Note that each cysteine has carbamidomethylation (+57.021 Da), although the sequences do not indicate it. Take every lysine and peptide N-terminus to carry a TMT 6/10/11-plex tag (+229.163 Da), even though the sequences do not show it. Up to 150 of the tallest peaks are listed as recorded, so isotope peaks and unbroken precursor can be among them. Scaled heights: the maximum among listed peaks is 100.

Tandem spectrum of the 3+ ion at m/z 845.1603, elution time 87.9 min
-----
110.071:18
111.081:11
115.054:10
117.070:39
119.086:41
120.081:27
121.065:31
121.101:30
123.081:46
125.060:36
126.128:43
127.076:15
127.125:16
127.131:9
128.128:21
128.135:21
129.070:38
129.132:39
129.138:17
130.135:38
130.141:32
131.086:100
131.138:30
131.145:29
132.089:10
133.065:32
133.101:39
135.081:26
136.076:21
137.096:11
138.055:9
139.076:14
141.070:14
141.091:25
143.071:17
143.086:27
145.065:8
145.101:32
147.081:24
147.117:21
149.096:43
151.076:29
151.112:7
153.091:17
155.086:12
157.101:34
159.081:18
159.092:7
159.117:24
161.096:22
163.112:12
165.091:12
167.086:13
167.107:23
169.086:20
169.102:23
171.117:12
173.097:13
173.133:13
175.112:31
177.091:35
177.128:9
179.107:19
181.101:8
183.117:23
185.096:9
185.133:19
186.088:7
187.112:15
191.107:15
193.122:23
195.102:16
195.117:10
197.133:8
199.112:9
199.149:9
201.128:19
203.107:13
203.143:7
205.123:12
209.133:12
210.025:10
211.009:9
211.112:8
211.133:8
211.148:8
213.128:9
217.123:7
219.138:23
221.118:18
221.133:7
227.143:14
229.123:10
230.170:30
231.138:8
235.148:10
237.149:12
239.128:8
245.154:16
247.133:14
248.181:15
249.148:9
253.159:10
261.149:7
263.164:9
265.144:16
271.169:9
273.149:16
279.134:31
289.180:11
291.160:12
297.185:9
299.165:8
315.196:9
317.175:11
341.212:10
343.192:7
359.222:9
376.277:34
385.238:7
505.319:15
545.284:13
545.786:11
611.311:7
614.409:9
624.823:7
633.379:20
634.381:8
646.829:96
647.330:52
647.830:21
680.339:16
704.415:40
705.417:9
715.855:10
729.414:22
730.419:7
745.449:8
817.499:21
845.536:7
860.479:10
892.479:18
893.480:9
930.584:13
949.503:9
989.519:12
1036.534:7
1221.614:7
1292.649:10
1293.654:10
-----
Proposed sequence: AWELYGSANAVVLLIAQEK [90%]
Explained intensity: 22%
Backbone bonds with an ion: 12 of 18
Peak labels:
reporter ion 126.128
reporter ion 127.125
reporter ion 127.131
reporter ion 128.128
reporter ion 128.135
reporter ion 129.132
reporter ion 129.138
reporter ion 130.135
reporter ion 130.141
reporter ion 131.138
reporter ion 131.145
Imm-Y 136.076
Imm-W 159.092
cleaved tag 230.170
y1+ 376.277
y2+ 505.319
y3+ 633.379
y3+ iso1 634.381
y4+ 704.415
y4+ iso1 705.417
b4+ 729.414
b4+ iso1 730.419
y5+ 817.499
b5+ 892.479
b5+ iso1 893.480
y6+ 930.584
b6+ 949.503
b7+ 1036.534
b9+ 1221.614
b10+ 1292.649
b10+ iso1 1293.654

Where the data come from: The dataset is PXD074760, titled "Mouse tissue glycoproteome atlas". Sample species: Mus musculus. This study builds a tissue-resolved N-glycoproteome and proteome atlas of adult male and female C57BL/6N mice across 19 tissues to find sex-linked glycosylation differences. For each tissue, digests from five male and five female mice plus a pooled reference were TMT11plex-labelled, then analysed as HILIC-enriched glycopeptide and unenriched peptide fractions. Sample conditions: strain: C57BL/6N; material: small intestine; extract: glycopeptide enriched (ZIC-HILIC); sex: 5 male and 5 female mice plus pooled reference in one TMT set. Digestion protease: trypsin. Acquisition: HCD on Orbitrap Exploris 240.